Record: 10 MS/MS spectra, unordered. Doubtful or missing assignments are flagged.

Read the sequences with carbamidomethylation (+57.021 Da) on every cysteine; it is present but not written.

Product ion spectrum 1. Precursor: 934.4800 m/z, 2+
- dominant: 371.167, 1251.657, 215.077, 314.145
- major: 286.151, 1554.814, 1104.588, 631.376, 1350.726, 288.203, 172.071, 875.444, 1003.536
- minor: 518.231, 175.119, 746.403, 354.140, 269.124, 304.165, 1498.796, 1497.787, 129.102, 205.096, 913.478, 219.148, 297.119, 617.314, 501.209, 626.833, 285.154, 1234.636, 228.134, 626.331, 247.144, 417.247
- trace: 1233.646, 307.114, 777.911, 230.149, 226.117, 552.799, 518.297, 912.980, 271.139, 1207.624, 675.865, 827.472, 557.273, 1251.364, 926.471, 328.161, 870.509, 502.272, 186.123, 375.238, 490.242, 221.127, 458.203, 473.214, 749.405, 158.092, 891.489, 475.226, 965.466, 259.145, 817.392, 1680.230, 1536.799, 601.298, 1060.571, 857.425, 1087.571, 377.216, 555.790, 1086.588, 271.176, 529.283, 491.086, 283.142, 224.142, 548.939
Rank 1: (+43.01)-GNVGFVFTKEDLTEIR - 0.99
Modifications: carbamylation on the N-terminus
Elemental formula: C83H130N22O27
Mass error: -1.1 ppm
Bond coverage: 14 of 15
Peak labels:
158.092 y1-NH3
175.119 y1
205.096 int. GF
215.077 b2
219.148 int. FV-CO
230.149 int. TK
247.144 int. FV
271.139 int. NVG
271.176 y2-NH3
286.151 a3
288.203 y2
297.119 b3-NH3
304.165 int. VGF
314.145 b3
354.140 b4-NH3
371.167 b4
377.216 int. FTK
417.247 y3
490.242 a5
501.209 b5-NH3
502.272 y8++
518.231 b5
518.297 y4
552.799 y9++
626.331 y10++
626.833 y10++ isotope
631.376 y5
675.865 y11++
746.403 y6
749.405 y12++
777.911 y13++
875.444 y7
1003.536 y8
1087.571 y9-NH3
1104.588 y9
1233.646 y10-H2O
1234.636 y10-NH3
1251.657 y10
1350.726 y11
1497.787 y12
1498.796 y12 isotope
1536.799 y13-H2O
1554.814 y13

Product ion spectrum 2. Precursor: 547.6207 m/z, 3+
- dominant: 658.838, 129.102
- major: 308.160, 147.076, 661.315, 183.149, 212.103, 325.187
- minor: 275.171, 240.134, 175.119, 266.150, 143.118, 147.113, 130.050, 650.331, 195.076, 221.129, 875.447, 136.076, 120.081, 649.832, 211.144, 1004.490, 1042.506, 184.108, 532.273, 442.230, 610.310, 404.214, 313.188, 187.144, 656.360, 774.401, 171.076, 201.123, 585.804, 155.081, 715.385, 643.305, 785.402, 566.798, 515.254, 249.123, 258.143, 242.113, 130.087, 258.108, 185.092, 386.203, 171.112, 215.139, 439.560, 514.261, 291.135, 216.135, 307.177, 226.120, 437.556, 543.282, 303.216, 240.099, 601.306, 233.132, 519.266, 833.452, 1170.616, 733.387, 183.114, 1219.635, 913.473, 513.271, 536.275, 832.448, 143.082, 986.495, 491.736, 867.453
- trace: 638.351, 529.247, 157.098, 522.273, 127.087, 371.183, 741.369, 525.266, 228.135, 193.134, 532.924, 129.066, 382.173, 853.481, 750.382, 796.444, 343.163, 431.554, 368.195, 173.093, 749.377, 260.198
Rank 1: NPLPSKETIEQEKQ - 0.99
Modifications: none
Elemental formula: C70H117N19O26
Mass error: -0.9 ppm
Bond coverage: 12 of 13
Source protein: Thymosin beta-4 (TMSB4X, P62328)
Peak labels:
129.066 y1-H2O
130.050 y1-NH3
147.076 y1
157.098 int. PS-CO
183.149 int. PL-CO
184.108 a2
185.092 int. PS
187.144 int. TI-CO
195.076 b2-NH3
211.144 int. PL
212.103 b2
215.139 int. TI
216.135 int. SK
240.099 int. EQ-H2O
258.108 int. EQ
258.143 y2-NH3
275.171 y2
307.177 b3-H2O
308.160 b3-NH3
313.188 int. PSK
325.187 b3
386.203 y3-H2O
404.214 y3
439.560 y11+++
442.230 int. PSKE
514.261 y4-H2O
532.273 y4
543.282 int. PSKET
566.798 y9++
601.306 y10-H2O++
610.310 y10++
643.305 y5-H2O
649.832 y11-H2O++
650.331 y11-NH3++
656.360 int. PSKETI
658.838 y11++
661.315 y5
715.385 y12++
749.377 b7-NH3
774.401 y6
867.453 b8
875.447 y7
1004.490 y8

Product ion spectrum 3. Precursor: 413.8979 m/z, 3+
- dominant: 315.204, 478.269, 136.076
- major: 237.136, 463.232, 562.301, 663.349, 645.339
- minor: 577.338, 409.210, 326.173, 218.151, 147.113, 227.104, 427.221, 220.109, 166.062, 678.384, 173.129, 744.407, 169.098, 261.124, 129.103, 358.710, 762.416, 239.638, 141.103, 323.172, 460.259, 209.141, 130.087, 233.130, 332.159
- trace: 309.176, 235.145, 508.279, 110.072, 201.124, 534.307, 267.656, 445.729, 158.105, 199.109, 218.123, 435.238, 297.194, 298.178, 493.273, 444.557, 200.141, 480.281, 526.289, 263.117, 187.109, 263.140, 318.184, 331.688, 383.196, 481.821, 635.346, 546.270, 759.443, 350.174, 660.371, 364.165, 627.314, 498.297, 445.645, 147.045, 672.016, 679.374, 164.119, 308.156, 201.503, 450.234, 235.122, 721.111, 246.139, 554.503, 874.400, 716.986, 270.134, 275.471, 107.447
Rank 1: VHPEVTVYPAK - 0.99
Modifications: none
Elemental formula: C58H90N14O16
Mass error: +4.8 ppm
Bond coverage: 8 of 10
Peak labels:
110.072 H immonium
129.103 y1-H2O
130.087 y1-NH3
136.076 Y immonium
141.103 int. PA-CO
147.113 y1
158.105 y3++
169.098 int. PA
199.109 int. PE-CO
200.141 y2-H2O
201.124 y2-NH3
209.141 a2
218.151 y2
227.104 int. PE
233.130 int. YP-CO
235.122 int. HP
235.145 int. VY-CO
237.136 b2
239.638 y4++
261.124 int. YP
263.140 int. VY
297.194 y3-H2O
298.178 y3-NH3
315.204 y3
323.172 b6-H2O++
326.173 int. PEV
364.165 int. HPE
427.221 int. PEVT
435.238 a4
460.259 y4-H2O
463.232 b4
478.269 y4
493.273 y9-H2O++
526.289 int. PEVTV
534.307 a5
562.301 b5
577.338 y5
645.339 b6-H2O
660.371 y6-H2O
663.349 b6
678.384 y6
744.407 b7-H2O
759.443 y7-H2O
762.416 b7

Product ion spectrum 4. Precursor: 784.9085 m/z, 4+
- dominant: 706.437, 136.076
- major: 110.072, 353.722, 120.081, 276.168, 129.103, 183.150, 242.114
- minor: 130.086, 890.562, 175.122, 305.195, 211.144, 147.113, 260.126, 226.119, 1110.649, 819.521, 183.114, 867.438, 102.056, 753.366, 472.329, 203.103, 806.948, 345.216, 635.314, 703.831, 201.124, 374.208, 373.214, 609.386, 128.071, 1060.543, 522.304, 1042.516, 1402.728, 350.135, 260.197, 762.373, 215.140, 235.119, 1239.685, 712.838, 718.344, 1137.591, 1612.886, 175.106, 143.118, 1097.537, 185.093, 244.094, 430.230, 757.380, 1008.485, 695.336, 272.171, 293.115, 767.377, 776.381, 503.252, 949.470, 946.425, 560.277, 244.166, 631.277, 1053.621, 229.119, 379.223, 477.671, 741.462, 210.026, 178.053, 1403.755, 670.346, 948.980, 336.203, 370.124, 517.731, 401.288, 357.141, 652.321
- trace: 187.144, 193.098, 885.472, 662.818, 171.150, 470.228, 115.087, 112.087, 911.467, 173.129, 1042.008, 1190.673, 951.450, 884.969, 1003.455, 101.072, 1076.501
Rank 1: (+42.01)-TGIVMDSGDGVTHIVPIYEGYALPHAILR - 0.90
Modifications: acetylation on the N-terminus
Elemental formula: C142H222N36O42S
Mass error: -0.4 ppm
Bond coverage: 11 of 28
Source protein: Beta-actin-like protein 2 (ACTBL2, Q562R1)
Peak labels:
102.056 E immonium
110.072 H immonium
112.087 R-NH3 immonium
136.076 Y immonium
175.122 y1
305.195 y5++
350.135 int. YEG
353.722 y6++
374.208 int. PIY
401.288 y3
472.329 y4
503.252 int. PIYE
560.277 int. PIYEG
609.386 y5
706.437 y6
806.948 y14++
819.521 y7
890.562 y8
949.470 b18++
1042.516 b20++
1053.621 y9
1110.649 y10
1239.685 y11
1612.886 y14

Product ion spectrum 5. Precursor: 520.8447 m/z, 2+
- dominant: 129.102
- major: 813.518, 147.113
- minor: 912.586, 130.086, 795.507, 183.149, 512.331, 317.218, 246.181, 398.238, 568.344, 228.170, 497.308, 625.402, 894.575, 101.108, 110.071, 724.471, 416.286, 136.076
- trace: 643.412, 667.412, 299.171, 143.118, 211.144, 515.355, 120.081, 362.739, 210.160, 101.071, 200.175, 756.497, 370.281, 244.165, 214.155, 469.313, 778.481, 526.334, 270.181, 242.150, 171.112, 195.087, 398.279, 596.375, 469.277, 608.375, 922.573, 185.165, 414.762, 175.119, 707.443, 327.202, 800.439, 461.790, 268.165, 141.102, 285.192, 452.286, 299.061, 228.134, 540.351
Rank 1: KVGLQVVAVK - 0.99
Modifications: none
Elemental formula: C48H89N13O12
Mass error: -0.5 ppm
Bond coverage: 9 of 9
Source protein: 60 kDa heat shock protein, mitochondrial (HSPD1, P10809)
Peak labels:
101.071 Q immonium
101.108 a1
129.102 y1-H2O
130.086 y1-NH3
143.118 int. GL-CO
147.113 y1
171.112 int. GL
200.175 a2
210.160 b2-H2O
211.144 b2-NH3
214.155 int. LQ-CO
228.134 int. QV
228.170 b2
242.150 int. LQ
246.181 y2
268.165 b3-NH3
270.181 int. VGL
285.192 b3
299.171 int. GLQ
317.218 y3
327.202 int. QVV
362.739 b7++
370.281 a4
398.238 int. VGLQ
398.279 b4
416.286 y4
512.331 precursor-NH3++
515.355 y5
526.334 b5
608.375 b6-NH3
625.402 b6
643.412 y6
707.443 b7-NH3
724.471 b7
756.497 y7
778.481 b8-NH3
795.507 b8
813.518 y8
894.575 b9
912.586 y9

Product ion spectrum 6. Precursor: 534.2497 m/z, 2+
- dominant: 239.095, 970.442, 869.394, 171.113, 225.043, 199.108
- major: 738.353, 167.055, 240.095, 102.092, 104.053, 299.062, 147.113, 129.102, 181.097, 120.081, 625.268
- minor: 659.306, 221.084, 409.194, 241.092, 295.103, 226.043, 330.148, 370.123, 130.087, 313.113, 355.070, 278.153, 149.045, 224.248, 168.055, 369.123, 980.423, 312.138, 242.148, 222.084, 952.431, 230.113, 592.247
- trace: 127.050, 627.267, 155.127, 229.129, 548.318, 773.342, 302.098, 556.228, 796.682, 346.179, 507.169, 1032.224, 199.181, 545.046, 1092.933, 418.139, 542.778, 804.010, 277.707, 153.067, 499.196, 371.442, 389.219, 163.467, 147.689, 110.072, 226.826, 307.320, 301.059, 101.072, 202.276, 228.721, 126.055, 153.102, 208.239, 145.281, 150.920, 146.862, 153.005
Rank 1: PTMLTDMMK - 0.99
Modifications: none
Elemental formula: C44H78N10O14S3
Mass error: -1.2 ppm
Bond coverage: 7 of 8
Source protein: ER membrane protein complex subunit 3 (EMC3, Q9P0I2)
Peak labels:
104.053 M immonium
129.102 y1-H2O
130.087 y1-NH3
147.113 y1
171.113 a2
181.097 b2-H2O
199.108 b2
278.153 y2
312.138 b3-H2O
330.148 b3
346.179 int. TML
409.194 y3
625.268 y5
659.306 b6
738.353 y6
869.394 y7
952.431 y8-H2O
970.442 y8

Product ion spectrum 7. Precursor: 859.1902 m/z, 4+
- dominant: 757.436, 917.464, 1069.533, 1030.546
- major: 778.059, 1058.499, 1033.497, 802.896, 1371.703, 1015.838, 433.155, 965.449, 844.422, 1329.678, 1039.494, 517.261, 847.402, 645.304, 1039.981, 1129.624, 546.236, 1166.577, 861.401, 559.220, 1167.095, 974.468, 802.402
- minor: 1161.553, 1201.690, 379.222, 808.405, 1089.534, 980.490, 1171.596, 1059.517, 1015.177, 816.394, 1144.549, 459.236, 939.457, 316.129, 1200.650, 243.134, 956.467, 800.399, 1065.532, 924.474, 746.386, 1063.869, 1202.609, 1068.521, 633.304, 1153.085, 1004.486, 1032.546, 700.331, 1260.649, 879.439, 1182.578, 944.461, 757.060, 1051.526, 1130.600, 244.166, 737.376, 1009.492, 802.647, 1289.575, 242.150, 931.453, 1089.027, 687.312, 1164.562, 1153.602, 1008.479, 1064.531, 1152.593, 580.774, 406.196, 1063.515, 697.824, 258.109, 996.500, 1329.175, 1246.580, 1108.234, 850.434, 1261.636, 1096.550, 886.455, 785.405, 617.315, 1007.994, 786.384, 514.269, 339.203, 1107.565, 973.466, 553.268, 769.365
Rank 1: LLYGTEVHTDTNKIEEFLEAVLCPPRYPK as its M+1 isotope - 0.55 / LLYGTEVHTDTN(+0.98)KIEEFLEAVLCPPRYPK - 0.35
Source protein: Chloride intracellular channel protein 1 (CLIC1, O00299)
Peak labels (first sequence):
244.166 y2
379.222 y6++
459.236 y7++
757.436 y6
802.402 y27++++
802.647 y27++++ isotope
802.896 y27++++ 2nd isotope
886.455 y22+++
917.464 y7
924.474 y15++
996.500 b9-H2O
1015.177 y26+++
1030.546 y8
1063.869 b27+++
1069.533 y27+++
1129.624 y9
1152.593 b20++
1153.085 b20++ isotope
1200.650 y10
1260.649 y21++
1329.175 y22++
1329.678 y11

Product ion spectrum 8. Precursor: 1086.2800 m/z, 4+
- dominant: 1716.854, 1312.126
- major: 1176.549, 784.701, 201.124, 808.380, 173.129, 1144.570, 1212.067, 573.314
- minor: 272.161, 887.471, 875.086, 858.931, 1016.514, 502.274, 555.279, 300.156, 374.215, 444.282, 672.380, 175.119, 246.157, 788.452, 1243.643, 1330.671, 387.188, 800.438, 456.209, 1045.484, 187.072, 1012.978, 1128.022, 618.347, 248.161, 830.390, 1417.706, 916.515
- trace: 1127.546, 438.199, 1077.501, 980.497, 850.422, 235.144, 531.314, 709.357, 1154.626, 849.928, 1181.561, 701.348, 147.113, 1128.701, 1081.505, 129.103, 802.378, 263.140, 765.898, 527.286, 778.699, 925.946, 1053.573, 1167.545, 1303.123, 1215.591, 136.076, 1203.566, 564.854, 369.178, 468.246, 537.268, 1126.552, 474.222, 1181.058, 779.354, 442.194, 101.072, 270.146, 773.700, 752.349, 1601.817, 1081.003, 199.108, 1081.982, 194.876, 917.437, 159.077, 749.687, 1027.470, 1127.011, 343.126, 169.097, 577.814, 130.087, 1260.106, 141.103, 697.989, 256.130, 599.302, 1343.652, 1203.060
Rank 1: SEAEDASLLSFMQGYMKHATKTAKDALSSVQESQVAQQAR - 0.90
Modifications: none
Elemental formula: C183H297N53O65S2
Mass error: -2.2 ppm
Bond coverage: 16 of 39
Source protein: Apolipoprotein C-III (APOC3, P02656)
Peak labels:
101.072 Q immonium
136.076 Y immonium
175.119 y1
246.157 y2
272.161 int. ASL
300.156 int. DAL
374.215 y3
387.188 int. DASL
502.274 y4
573.314 y5
672.380 y6
709.357 y13++
765.898 y14++
800.438 y7
849.928 y16-H2O++
850.422 y16-NH3++
858.931 y16++
887.471 y8
1016.514 y9
1126.552 y10-H2O
1127.546 y10-NH3
1144.570 y10
1181.561 b33+++
1243.643 y11
1330.671 y12
1417.706 y13
1601.817 y15
1716.854 y16

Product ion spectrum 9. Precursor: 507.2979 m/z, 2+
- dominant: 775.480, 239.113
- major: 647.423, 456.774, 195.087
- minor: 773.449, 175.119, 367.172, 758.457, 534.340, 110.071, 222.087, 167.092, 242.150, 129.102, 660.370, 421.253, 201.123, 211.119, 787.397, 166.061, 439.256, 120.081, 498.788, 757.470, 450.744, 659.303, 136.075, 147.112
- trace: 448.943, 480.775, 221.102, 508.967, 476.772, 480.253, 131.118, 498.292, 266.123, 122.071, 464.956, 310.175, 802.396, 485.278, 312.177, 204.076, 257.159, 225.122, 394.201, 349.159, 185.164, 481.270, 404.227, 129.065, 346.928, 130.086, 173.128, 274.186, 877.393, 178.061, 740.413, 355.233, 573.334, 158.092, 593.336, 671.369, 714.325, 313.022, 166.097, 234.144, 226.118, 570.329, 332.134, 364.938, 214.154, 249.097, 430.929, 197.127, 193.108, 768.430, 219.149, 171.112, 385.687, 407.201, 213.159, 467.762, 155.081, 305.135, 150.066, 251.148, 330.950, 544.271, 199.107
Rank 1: THQLLFVR - 0.99
Modifications: none
Elemental formula: C47H76N14O11
Mass error: -0.5 ppm
Bond coverage: 7 of 7
Source protein: Trafficking protein particle complex subunit 11 (TRAPPC11, Q7Z392)
Peak labels:
110.071 H immonium
120.081 F immonium
158.092 y1-NH3
175.119 y1
211.119 a2
221.102 b2-H2O
239.113 b2
257.159 y2-NH3
266.123 int. HQ
274.186 y2
349.159 b3-H2O
367.172 b3
404.227 y3-NH3
421.253 y3
456.774 y7++
480.253 b4
498.292 precursor-H2O++
498.788 precursor-NH3++
534.340 y4
593.336 b5
647.423 y5
740.413 b6
758.457 y6-NH3
775.480 y6
Probably mixed in: LQISTSLPR [z=2] - b2 242.150, b3 355.233, y5 573.334, y6 660.370, y7 773.449

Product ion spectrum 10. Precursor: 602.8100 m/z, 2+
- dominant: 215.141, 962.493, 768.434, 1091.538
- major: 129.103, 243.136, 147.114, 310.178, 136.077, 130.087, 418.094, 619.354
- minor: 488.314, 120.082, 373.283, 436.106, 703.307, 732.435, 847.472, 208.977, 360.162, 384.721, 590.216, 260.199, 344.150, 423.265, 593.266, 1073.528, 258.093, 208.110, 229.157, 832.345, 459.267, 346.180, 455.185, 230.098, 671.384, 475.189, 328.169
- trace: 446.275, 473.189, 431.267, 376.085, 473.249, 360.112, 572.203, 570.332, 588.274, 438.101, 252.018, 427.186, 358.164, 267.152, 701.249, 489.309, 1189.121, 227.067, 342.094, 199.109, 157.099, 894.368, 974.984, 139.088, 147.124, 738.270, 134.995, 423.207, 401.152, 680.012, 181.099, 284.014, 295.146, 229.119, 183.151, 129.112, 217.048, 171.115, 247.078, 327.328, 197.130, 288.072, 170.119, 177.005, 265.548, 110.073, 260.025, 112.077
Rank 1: IEDDLMDLIK - 0.90
Modifications: none
Elemental formula: C52H89N11O19S
Mass error: -0.2 ppm
Bond coverage: 9 of 9
Source protein: Serine/threonine-protein phosphatase CPPED1 (CPPED1, Q9BRF8)
Peak labels:
129.103 y1-H2O
130.087 y1-NH3
147.114 y1
215.141 a2
229.119 int. DL
243.136 b2
247.078 int. MD
260.199 y2
310.178 y5++
344.150 int. DDL
358.164 b3
360.162 int. DLM
373.283 y3
455.185 b4-H2O
473.189 b4
473.249 int. LMDL
475.189 int. DDLM
488.314 y4
619.354 y5
732.435 y6
832.345 b7
847.472 y7
962.493 y8
1073.528 y9-H2O
1091.538 y9

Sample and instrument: The sample originates from Homo sapiens. The peptide ions were fragmented by HCD.